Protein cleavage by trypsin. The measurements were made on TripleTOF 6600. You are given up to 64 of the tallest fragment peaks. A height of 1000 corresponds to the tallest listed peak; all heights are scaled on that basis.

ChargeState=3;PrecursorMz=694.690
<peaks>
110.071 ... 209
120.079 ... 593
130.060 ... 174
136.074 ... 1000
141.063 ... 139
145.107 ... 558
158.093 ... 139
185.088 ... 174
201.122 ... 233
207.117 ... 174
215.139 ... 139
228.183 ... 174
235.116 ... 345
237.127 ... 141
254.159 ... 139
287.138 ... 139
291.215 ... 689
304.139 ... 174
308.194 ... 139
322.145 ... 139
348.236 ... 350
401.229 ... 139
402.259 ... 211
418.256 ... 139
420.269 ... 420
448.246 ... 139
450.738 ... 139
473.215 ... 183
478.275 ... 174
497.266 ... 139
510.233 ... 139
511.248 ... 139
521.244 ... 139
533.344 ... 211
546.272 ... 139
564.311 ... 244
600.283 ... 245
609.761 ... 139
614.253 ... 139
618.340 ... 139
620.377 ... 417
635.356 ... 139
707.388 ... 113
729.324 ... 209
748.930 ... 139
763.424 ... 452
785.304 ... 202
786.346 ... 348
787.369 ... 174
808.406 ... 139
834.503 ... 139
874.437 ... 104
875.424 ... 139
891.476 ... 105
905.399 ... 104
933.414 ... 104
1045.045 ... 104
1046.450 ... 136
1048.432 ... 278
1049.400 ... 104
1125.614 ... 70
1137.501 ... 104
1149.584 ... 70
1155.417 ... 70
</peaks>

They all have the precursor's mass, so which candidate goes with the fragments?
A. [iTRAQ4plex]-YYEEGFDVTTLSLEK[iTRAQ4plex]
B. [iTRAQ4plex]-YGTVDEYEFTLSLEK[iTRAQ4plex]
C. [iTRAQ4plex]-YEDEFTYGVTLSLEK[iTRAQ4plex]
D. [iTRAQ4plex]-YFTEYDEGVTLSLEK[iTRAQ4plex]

A, peptide [iTRAQ4plex]-YYEEGFDVTTLSLEK[iTRAQ4plex]. How many b and y ions match? 9 for A, 4 for B, 4 for C and 4 for D.

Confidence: almost certain
What each peak is: 120.079 Imm-F, 136.074 Imm-Y, 291.215 y1, 533.344 y3, 600.283 b3, 620.377 y4, 729.324 b4, 786.346 b5, 834.503 y6, 933.414 b6, 1048.432 b7